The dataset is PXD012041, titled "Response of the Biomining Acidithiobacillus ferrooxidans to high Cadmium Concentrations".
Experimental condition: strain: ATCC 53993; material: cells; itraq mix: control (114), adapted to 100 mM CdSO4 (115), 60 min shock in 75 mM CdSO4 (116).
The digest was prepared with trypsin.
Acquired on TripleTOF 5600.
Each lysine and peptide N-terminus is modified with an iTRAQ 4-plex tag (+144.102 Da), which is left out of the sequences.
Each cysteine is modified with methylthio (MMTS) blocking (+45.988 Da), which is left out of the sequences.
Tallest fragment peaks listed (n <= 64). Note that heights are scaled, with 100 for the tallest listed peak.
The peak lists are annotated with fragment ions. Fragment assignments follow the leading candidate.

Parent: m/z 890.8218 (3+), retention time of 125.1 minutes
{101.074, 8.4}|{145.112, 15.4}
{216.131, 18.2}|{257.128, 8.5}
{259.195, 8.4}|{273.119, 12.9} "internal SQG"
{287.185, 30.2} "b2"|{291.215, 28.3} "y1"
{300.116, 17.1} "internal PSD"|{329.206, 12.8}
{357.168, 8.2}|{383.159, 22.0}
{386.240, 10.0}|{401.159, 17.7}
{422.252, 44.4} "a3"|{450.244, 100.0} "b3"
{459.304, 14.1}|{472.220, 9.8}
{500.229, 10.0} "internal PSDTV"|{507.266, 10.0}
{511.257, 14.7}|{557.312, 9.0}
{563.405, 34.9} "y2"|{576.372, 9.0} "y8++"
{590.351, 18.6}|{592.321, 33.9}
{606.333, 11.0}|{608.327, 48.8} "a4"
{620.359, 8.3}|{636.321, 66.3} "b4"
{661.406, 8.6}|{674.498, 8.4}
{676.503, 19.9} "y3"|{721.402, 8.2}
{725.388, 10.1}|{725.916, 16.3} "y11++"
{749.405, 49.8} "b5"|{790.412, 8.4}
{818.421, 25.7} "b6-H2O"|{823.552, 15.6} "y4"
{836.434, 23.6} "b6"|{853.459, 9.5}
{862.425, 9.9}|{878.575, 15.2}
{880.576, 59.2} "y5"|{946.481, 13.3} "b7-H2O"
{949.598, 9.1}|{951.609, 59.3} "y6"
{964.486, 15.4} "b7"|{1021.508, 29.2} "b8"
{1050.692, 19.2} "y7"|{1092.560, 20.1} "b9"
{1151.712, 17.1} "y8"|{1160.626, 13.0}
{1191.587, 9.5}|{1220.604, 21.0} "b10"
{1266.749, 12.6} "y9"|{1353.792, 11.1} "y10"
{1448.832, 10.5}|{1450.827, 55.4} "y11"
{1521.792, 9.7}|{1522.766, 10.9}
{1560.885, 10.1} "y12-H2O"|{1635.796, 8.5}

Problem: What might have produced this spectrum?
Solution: AAYWLSQGAQPSDTVAGFLKK
Match probability: 99%

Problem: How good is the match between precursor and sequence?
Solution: The error is -4.0 ppm, given a calculated m/z of 890.8254.